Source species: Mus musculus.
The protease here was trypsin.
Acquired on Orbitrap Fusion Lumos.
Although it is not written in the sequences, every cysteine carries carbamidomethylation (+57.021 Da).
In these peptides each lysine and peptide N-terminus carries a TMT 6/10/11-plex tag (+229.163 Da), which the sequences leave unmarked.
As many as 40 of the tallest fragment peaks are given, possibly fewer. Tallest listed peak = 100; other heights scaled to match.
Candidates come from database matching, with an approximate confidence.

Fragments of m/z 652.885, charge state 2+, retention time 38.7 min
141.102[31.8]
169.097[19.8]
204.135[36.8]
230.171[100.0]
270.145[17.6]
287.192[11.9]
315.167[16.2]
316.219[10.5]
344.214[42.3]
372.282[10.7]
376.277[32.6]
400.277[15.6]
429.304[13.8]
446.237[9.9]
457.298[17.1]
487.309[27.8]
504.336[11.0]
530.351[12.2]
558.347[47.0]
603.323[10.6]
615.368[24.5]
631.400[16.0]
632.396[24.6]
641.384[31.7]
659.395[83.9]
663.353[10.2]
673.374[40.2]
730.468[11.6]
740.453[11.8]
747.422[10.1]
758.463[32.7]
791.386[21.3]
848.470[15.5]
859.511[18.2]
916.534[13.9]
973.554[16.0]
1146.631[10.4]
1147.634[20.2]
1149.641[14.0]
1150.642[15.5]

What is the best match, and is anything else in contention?
NITDQQK
Probability correct: 98%

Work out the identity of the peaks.
230.171: intact tag, 316.219: a1, 344.214: b1, 376.277: y1, 429.304: a2, 457.298: b2, 487.309: y2-NH3, 504.336: y2, 530.351: a3, 558.347: b3, 615.368: y3-NH3, 632.396: y3, 673.374: b4, 747.422: y4, 848.470: y5

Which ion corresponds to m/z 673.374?
mz=673.374; ion=b4; description=the first 4 residues (NITD), charge 1+